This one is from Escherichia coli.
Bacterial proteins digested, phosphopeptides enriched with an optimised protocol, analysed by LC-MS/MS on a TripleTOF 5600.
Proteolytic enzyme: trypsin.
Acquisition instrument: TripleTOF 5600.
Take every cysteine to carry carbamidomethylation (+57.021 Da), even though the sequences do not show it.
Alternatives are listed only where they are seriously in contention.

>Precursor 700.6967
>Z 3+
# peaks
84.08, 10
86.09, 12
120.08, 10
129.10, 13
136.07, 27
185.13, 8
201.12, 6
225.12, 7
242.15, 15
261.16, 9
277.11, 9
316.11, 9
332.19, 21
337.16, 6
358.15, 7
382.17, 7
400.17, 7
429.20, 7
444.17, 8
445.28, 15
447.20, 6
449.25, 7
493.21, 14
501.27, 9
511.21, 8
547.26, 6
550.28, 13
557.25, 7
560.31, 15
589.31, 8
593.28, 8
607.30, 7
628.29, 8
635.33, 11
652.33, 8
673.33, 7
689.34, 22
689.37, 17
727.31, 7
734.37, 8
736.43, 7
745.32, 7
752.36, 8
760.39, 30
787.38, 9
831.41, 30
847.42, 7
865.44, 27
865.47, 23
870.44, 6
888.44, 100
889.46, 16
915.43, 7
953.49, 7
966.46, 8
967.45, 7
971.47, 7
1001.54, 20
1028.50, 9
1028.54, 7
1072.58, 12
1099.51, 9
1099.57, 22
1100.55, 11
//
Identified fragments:
261.16	y2
332.19	y3
445.28	y4
560.31	y5
689.34	y6
760.39	y7
831.41	y8
888.44	y9
1001.54	y10
501.27	y10^2+
1072.58	y11
242.15	b2
865.44	b7
1028.50	b8
870.44	y9-H2O
847.42	b7-H2O
185.13	AL internal
316.11	AED internal
120.08	F immonium
136.07	Y immonium
Candidate: LQISFFEYALGAAEDIANK
How sure: high
Formula: C97H146N22O30; Theoretical neutral mass: 2099.0575 Da; Bonds covered: 12 of 18; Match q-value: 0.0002